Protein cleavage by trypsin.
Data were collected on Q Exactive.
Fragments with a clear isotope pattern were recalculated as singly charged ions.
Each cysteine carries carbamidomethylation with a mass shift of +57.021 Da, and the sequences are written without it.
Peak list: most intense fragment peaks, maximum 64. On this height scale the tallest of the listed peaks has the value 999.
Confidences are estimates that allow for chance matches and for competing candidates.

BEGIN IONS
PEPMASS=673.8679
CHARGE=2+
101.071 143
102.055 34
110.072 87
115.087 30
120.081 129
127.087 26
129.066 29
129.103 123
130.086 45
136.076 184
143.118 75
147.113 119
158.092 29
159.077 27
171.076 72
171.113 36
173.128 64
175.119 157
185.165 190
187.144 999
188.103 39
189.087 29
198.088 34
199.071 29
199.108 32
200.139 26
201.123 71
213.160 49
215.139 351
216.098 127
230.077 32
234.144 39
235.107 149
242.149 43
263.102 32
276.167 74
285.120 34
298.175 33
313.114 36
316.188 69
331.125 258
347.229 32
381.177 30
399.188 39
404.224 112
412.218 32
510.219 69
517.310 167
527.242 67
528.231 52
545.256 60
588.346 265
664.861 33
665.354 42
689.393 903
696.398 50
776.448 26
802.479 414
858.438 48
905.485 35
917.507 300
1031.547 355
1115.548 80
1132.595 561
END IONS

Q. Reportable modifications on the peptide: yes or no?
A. No.

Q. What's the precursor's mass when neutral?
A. The neutral mass is 1345.721 Da, from (m/z − 1.00728) × 2.

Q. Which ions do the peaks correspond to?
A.
mz,ion
175.119,y1
276.167,y2
404.224,y3
517.310,y4
588.346,y5
689.393,y6
802.479,y7
917.507,y8
1031.547,y9
1132.595,y10
215.139,b2
316.188,b3
545.256,b5
158.092,y1-17
298.175,b3-18
412.218,b4-18
527.242,b5-18
528.231,b5-17
187.144,a2
664.861,p-18^2
665.354,p-17^2
188.103,int. TN-28
198.088,int. TN-18
216.098,int. TN
230.077,int. ND
242.149,int. LQ
313.114,int. TND-18
331.125,int. TND
101.071,imm. Q

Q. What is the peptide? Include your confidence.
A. {"TLTNDITALQTR": 0.99}

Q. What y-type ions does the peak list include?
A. y1, y2, y3, y4, y5, y6, y7, y8, y9 and y10.

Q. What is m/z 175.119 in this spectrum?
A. Assignment for m/z 175.119: y1, i.e. the last residue (R), charge 1+.

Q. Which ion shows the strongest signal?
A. The annotation at m/z 187.144 is a2, which stands for the first 2 residues (TL), charge 1+, minus CO.